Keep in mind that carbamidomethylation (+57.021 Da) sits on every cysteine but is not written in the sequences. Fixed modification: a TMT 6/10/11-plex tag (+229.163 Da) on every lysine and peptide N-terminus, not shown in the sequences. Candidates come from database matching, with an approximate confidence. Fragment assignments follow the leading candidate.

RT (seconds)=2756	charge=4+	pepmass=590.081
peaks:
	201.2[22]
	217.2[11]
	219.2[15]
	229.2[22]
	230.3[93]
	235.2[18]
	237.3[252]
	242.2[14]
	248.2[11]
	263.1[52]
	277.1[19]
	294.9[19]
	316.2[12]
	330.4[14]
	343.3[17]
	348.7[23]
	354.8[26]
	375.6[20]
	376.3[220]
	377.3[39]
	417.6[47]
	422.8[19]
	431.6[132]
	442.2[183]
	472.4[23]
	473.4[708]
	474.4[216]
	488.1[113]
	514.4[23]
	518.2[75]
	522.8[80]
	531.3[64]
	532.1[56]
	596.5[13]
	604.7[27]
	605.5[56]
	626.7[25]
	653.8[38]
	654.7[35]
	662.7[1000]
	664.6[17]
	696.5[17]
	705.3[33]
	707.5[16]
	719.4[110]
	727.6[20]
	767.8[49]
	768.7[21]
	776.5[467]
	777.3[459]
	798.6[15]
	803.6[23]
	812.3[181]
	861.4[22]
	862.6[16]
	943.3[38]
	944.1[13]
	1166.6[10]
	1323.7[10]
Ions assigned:
y1 +K	376.3
y2 +P	473.4
y2^2	237.3
b2 +QR	514.4
b5 +PIH	861.4
b5^2	431.6
b6^2 +L	488.1
b7^2 +S	531.3
b9 +FD	1323.7
b9^2	662.7
b9^3	442.2
b10^2 +I	719.4
b11^2 +D	776.5
b12^2 +A	812.3
b14^2 +FD	943.3
y1 isotope	377.3
y2 isotope	474.4
ID: QRPIHLSFDIDAFDPK (confidence 99%)
Elemental formula: C103[13C]8H171N25[15N]2O29
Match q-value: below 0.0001
Species: Mus musculus
Order taken from the database: Q1-R2, P3-H5, F8-D9, F13-D14

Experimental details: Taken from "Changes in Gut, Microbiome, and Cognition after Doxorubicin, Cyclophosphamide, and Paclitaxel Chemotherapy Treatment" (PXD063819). The material is from Mus musculus. Enzyme used for proteolysis: trypsin. Analysis was carried out on Orbitrap Eclipse. Fragment tolerance: 0.5 m/z.